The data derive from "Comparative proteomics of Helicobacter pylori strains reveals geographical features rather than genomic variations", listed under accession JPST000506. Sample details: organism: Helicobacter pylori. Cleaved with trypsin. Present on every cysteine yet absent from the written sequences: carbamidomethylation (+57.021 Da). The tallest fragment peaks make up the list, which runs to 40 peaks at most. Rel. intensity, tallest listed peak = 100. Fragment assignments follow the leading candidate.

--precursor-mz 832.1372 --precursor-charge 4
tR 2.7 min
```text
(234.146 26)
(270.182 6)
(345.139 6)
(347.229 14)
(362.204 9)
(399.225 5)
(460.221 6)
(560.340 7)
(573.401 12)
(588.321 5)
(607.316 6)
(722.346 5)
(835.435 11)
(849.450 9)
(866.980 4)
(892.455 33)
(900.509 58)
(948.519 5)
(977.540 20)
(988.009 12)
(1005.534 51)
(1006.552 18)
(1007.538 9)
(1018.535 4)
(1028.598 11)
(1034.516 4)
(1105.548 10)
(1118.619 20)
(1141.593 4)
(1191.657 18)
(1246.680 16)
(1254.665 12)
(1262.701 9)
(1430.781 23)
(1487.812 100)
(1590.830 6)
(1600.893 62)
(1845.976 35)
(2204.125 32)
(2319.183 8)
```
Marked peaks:
362.204,y3
560.340,y5
1034.516,y9
1105.548,y10
First choice: TLEEIGLDWHTNDDMSSYIADEMVVVSQK, about even, 60%
Measured neutral mass: 3324.520 Da
Likely interfering peptide: LGVEAEVHGIIGATENMIGPAAYKPDDILISK, 4+, precursor 831.19. Ions: y2 234.146, b3 270.182, y3 347.229, b4 399.225, y5 573.401, b8 835.435, b9 892.455, y8 900.509, b10 1005.534, y9 1028.598, b11 1118.619, y10 1191.657, b13 1246.680, y11 1262.701, y13 1430.781, y14 1487.812, y15 1600.893, y17 1845.976, y21 2204.125